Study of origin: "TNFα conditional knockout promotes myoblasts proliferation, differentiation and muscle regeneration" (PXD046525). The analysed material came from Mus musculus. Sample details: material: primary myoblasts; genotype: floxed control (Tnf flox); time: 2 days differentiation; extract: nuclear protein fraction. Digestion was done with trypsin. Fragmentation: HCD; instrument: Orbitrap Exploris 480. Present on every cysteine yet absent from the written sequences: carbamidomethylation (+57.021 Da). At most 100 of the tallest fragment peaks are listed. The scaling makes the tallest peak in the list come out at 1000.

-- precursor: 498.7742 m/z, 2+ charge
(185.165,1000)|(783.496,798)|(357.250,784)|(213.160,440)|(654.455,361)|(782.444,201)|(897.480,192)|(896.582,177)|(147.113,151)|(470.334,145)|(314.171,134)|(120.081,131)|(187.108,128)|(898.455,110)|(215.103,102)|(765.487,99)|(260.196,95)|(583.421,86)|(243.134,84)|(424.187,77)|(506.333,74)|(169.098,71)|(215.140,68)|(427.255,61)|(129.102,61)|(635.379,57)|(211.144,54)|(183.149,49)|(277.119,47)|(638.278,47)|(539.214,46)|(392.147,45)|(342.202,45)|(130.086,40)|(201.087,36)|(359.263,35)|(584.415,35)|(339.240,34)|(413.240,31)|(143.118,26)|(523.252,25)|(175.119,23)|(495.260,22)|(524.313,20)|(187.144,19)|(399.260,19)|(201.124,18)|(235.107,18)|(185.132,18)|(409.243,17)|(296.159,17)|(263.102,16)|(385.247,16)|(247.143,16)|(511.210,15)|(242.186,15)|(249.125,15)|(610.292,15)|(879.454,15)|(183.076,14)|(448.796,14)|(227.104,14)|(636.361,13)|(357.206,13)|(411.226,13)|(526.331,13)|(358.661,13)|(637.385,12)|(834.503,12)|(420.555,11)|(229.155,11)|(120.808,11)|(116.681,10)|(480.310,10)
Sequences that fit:
1. VDFEFVLK (99%)
Modified residues: none
Formula: C49H73N9O13
Precursor error: +1.1 ppm
Matched intensity: 20%
Cleavages seen: 7 of 7
Protein: Beta-1,3-galactosyltransferase 6 (B3galt6, Q91Z92)
Residues: 143-150
Precursor neutral mass: 995.534 Da
Residues whose order the peaks leave open: none
Fragment annotation:
F immonium 120.081
y1-H2O 129.102
y1-NH3 130.086
y1 147.113
a2 187.108
b2 215.103
y2-H2O 242.186
y2 260.196
y3 359.263
y4 506.333
y5 635.379
b5 638.278
y6 782.444
y7-H2O 879.454
y7 897.480
Apparently also in the isolation window: VLEALLPLK/2 at m/z 498.33, with b2 213.160, b3 342.202, y3 357.250, b4 413.240, y4 470.334, y5 583.421, y6 654.455, y7 783.496, y8 896.582